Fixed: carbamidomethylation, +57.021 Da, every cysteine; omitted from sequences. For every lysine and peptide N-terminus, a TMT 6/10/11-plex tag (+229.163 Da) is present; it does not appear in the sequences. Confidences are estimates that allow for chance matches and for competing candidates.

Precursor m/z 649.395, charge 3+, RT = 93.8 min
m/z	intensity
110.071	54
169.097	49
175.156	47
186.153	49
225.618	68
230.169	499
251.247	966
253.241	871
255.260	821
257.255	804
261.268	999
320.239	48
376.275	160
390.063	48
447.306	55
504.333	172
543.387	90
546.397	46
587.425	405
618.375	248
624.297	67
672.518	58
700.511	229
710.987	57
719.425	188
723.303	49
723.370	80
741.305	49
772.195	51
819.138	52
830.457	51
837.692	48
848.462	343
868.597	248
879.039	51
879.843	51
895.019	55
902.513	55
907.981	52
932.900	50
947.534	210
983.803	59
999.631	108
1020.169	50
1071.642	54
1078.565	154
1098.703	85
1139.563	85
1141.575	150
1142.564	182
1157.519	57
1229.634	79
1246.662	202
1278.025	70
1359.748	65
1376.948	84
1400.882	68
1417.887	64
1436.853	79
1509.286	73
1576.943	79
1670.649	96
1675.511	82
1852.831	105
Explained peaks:
mz,ion
376.275,y1
504.333,y2
618.375,y3
719.425,y4
848.462,y5
947.534,y6
1078.565,y7
1246.662,y9
1359.748,y10
587.425,b1
700.511,b2
868.597,b4
999.631,b5
1098.703,b6
830.457,y5-H2O
1229.634,y9-NH3
672.518,a2
230.169,cleaved tag
Possible peptides:
  KIPAMVETNQK: firm
Formula: C78[13C]12H155N18[15N]3O23S; Theoretical neutral mass: 1945.1639 Da; Matched intensity: 33%; Backbone bonds with an ion: 9 of 10; Measured neutral mass: 1945.163 Da

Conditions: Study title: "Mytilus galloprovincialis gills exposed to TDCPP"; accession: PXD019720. Origin (species): Mytilus galloprovincialis. Experimental condition: run type: fraction series; material: gills; mixed conditions: control, solvent control (acetone) and TDCPP 10 µg/L at 7 and 28 days; extract: high pH reversed-phase peptide fraction; fraction: fraction 7. Protein cleavage by trypsin. Note that the instrument was LTQ Orbitrap Elite.